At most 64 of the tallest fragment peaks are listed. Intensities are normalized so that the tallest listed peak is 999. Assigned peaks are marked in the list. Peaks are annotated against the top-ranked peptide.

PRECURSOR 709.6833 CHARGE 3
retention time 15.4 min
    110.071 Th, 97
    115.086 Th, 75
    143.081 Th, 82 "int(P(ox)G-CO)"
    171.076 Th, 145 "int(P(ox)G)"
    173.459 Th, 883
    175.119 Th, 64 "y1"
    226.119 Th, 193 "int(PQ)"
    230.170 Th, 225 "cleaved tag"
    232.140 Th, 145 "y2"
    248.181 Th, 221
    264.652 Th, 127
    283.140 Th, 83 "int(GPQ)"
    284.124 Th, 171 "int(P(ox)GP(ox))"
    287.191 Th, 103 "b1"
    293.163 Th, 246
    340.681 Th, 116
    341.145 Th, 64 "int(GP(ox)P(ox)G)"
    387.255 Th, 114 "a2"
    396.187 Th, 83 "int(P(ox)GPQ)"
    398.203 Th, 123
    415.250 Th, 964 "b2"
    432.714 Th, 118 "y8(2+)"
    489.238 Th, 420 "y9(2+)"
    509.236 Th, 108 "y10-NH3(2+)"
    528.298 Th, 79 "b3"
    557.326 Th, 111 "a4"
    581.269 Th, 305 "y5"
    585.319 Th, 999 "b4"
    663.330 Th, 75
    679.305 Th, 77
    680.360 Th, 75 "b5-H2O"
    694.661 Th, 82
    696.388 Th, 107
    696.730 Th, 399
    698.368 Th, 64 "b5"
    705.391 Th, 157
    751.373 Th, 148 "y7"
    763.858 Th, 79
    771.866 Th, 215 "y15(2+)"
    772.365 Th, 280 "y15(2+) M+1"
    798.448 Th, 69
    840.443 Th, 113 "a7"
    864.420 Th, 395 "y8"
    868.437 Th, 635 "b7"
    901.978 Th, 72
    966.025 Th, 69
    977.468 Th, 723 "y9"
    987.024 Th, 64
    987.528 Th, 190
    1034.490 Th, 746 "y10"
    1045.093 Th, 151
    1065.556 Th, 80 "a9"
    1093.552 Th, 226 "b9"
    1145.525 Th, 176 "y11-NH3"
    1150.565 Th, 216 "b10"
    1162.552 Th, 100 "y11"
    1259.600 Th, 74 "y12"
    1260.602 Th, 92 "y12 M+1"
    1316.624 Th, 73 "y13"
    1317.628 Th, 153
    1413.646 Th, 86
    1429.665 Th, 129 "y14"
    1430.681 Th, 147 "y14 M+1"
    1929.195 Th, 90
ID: (tmt)-GQP(ox)GP(ox)P(ox)GPQGP(ox)P(ox)GIGYEGR [0.90]
Formula: C88[13C]4H140N25[15N]O32; Calculated mass: 2126.0232 Da; Mass error: +2.3 ppm; Share of listed intensity explained: 71%; Bonds covered: 15 of 18; Protein match: Collagen alpha-1(XVIII) chain (COL18A1, P39060); Position in protein: 1380-1398; Organism: Homo sapiens; Neutral mass: 2126.028 Da

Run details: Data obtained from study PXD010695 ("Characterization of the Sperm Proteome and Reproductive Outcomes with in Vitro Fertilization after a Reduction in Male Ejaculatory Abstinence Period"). organism=Homo sapiens. Experimental condition: material: sperm from semen; clinical group: normal. The proteins underwent trypsin digestion. Instrument = Orbitrap Fusion; fragmentation = HCD.